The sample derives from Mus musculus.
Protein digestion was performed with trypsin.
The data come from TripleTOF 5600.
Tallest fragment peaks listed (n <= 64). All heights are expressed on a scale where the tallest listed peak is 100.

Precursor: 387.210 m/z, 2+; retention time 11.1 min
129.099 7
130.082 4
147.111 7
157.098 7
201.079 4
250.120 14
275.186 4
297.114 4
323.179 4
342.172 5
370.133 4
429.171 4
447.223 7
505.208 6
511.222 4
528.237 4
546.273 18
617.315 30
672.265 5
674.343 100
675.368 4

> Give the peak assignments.
ion	m/z
y1	147.111
b2	157.098
y4	447.223
y6	617.315
y7	674.343

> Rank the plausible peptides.
VGAVNADK [firm]

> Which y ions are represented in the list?
y1, y4, y6 and y7.

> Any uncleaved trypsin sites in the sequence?
No site was missed.

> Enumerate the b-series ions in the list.
b2.